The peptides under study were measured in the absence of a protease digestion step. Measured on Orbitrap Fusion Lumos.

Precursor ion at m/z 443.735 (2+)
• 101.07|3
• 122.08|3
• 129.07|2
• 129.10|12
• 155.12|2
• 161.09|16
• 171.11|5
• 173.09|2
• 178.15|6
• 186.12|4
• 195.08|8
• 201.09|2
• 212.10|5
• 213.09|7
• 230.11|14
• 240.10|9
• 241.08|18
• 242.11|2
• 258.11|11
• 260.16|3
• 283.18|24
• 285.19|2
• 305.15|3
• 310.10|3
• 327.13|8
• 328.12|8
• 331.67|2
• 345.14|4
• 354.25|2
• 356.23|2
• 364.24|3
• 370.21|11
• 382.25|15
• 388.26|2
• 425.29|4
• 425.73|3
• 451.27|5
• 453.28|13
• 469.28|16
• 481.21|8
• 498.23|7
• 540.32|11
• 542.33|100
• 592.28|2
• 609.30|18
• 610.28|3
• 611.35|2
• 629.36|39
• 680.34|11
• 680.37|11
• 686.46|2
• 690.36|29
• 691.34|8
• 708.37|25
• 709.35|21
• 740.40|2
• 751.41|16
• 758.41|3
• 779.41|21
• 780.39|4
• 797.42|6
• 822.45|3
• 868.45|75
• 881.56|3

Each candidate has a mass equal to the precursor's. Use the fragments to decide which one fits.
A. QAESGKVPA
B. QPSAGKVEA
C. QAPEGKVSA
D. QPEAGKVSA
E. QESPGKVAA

Choice E (QESPGKVAA).

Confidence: very strong
Ion assignments: 542.33 -> y6, 629.36 -> y7, 708.37 -> b7-H2O, 283.18 -> internal-PGK, 779.41 -> b8-H2O, 709.35 -> b7-NH3, 609.30 -> b6-H2O, 241.08 -> b2-NH3, 161.09 -> y2, 382.25 -> internal-PGKV, 230.11 -> a2, 453.28 -> internal-PGKVA, 258.11 -> b2, 370.21 -> internal-SPGK, 240.10 -> b2-H2O, 328.12 -> b3-NH3, 327.13 -> b3-H2O, 481.21 -> b5-H2O, 797.42 -> b8, 171.11 -> internal-VA, 345.14 -> b3, 780.39 -> b8-NH3, 186.12 -> internal-GK, 610.28 -> b6-NH3, 101.07 -> a1, 305.15 -> b6-H2O++, 260.16 -> y3, 758.41 -> y8, 611.35 -> y7-H2O, 356.23 -> internal-GKVA, 388.26 -> y4, 740.40 -> y8-H2O, 285.19 -> internal-GKV, 242.11 -> internal-SPG